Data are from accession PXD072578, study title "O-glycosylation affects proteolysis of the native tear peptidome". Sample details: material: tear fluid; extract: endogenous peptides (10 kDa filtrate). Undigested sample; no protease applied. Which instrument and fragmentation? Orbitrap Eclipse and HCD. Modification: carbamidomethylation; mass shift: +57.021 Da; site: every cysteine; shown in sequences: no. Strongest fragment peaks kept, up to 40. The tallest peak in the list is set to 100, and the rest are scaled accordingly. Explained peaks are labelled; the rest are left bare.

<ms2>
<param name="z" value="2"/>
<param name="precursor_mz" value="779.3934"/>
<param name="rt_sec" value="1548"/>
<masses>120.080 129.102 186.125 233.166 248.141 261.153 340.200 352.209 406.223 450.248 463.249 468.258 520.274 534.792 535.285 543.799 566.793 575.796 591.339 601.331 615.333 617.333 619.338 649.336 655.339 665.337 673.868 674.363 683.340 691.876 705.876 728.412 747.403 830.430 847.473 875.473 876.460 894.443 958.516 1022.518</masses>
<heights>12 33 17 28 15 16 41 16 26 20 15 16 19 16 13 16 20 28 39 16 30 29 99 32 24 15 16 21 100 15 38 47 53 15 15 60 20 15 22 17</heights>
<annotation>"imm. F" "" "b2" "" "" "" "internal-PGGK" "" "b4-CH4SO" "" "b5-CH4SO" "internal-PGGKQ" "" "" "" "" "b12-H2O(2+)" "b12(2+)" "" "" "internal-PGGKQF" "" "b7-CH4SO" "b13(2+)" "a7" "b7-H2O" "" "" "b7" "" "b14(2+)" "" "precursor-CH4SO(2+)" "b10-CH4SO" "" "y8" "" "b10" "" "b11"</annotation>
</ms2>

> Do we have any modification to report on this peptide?
Yes. Mods: oxidation on M3.

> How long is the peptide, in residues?
Peptide length = 15 residues.

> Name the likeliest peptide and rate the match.
KGM[+15.9949]HGGVPGGKQFIE, firm

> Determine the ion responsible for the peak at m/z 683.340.
What appears at m/z 683.340 is b7, namely the first 7 residues (KGMHGGV), charge 1+.